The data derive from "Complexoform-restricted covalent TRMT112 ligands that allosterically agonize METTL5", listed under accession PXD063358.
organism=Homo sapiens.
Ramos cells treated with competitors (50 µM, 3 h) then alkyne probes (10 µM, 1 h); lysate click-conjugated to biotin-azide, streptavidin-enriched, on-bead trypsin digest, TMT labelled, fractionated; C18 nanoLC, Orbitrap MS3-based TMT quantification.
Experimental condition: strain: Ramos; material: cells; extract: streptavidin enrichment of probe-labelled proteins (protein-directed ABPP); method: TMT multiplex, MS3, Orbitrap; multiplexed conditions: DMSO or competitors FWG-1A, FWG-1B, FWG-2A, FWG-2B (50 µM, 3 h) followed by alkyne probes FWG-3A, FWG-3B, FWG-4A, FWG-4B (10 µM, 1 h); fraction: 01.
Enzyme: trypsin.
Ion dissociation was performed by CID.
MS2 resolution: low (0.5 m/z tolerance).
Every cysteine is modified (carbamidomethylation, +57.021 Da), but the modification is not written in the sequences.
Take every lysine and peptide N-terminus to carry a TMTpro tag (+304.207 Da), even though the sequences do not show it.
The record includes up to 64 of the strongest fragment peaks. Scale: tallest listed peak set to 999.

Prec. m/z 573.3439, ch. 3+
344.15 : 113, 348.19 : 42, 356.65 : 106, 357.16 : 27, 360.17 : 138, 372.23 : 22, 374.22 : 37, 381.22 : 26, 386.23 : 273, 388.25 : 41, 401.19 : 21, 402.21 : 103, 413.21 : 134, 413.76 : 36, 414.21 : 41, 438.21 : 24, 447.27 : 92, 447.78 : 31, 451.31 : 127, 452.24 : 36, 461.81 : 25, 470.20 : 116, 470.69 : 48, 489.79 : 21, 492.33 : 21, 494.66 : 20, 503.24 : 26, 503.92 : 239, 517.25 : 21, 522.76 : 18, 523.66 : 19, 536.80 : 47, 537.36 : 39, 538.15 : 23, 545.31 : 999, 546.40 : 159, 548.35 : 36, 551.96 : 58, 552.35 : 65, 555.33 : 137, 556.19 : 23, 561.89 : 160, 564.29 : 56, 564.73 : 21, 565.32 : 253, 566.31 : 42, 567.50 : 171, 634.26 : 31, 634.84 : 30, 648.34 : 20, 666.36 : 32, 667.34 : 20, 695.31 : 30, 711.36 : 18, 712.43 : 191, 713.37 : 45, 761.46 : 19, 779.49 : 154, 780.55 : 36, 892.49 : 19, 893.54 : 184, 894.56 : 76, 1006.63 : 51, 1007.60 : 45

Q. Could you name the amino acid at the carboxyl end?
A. K (lysine).

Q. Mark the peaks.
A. 451.31 is y1 +K | 712.43 is y3 +M(+15.99)N | 356.65 is y3++ | 413.21 is y4++ +I | 470.20 is y5++ +N | 666.36 is b3 +FLT | 779.49 is b4 +I | 893.54 is b5 +N | 447.27 is b5++ | 1006.63 is b6 +I | 503.92 is b6++ | 537.36 is a2 | 565.32 is y2 or b2 | 567.50 is p-H2O+++ | 713.37 is y3 isotope | 780.55 is b4 isotope | 894.56 is b5 isotope

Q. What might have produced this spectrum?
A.
  FLTINIM(+15.99)NK	firm

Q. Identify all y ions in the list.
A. y1, y3, y4 and y5.

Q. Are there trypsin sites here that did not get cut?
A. No.

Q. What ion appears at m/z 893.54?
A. The peak at m/z 893.54 is b5: the first 5 residues (FLTIN), charge 1+.

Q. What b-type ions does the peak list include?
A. b3, b4, b5 and b6.